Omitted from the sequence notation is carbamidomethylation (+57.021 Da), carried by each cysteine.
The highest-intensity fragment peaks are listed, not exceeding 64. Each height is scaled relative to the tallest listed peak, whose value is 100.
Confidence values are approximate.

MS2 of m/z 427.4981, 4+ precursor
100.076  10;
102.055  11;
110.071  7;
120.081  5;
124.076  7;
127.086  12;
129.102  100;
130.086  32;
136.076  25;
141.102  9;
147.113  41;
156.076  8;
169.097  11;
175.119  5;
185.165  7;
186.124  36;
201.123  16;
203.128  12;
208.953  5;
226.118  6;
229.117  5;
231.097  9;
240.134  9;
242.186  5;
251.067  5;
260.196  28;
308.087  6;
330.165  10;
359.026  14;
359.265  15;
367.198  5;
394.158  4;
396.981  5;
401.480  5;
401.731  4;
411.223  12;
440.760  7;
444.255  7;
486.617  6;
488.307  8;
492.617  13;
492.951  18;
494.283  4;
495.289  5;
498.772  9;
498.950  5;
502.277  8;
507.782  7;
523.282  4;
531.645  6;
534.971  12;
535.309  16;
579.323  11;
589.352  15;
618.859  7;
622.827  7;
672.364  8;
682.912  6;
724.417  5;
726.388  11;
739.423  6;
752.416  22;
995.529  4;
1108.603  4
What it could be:
* NVEKKIDKYTEVLK (confidence 99%)
Modifications: none
Molecular formula: C77H131N19O24
Share of listed intensity explained: 52%
From protein: Large ribosomal subunit protein uL13 (RPL13A, P40429)
Taxon: Homo sapiens
Neutral mass: 1705.963 Da
Order not fixed by the main ion series: V2-E3
Labelled peaks: immonium E (102.055); y1-H2O (129.102); y1-NH3 (130.086); immonium Y (136.076); y1 (147.113); a2 (186.124); y2-H2O (242.186); y2 (260.196); internal TEV (330.165); y3 (359.265); internal YTE (394.158); y7++ (440.760); y4 (488.307); y13+++ (531.645); y5 (589.352); y10++ (618.859); y11++ (682.912); y6 (752.416); y8 (995.529); y9 (1108.603)

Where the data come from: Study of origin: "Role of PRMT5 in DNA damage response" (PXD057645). Taxonomy: Homo sapiens. The sample: treatment: untreated. The sample was digested using trypsin. Acquisition details: instrument Orbitrap Exploris 240, fragmentation HCD.